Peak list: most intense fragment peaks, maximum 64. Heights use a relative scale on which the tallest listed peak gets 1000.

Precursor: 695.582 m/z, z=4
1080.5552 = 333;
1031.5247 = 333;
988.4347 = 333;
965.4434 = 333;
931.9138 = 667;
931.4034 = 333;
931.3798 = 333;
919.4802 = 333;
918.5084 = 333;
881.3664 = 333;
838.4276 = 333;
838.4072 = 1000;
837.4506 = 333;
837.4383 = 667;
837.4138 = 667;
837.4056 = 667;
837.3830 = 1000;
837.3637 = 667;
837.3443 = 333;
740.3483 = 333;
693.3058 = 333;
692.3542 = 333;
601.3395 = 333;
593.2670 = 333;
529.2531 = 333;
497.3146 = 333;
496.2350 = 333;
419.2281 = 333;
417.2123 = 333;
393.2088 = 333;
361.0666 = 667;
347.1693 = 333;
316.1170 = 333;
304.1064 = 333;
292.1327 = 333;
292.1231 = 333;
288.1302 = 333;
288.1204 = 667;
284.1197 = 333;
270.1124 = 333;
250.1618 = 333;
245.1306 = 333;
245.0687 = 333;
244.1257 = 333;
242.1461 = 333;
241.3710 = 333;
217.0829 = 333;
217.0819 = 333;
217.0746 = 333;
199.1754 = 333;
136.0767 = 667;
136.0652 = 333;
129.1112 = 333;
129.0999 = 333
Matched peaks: y5 (593.2670) | y6 (740.3483) | y7 (837.3830) | y14^2+ (837.3637) | y16^2+ (931.4034) | b2 (217.0819) | b3 (288.1204) | b6 (529.2531) | b9 (918.5084) | y5-H2O^2+ (288.1302) | b3-H2O (270.1124) | internal GAY (292.1327) | internal ADE (316.1170) | imm Y (136.0767)
Candidates, best first:
#1 TDALGAYLLTSDADEYDKPFMTGER (0.90)
Mods: none
Chemical formula: C121H183N29O44S
Monoisotopic mass: 2778.2694 Da
Explained intensity: 29%
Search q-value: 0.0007
Neutral mass: 2778.299 Da

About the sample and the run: Material from Chlamydomonas reinhardtii was analysed. Phosphoproteomics of Chlamydomonas reinhardtii wild type and phototropin mutant cells to find kinases in the phototropin signaling pathway. Cells were dark acclimated and then exposed to blue light. Enzyme used for proteolysis: trypsin. What were the spectra measured on? TripleTOF 5600.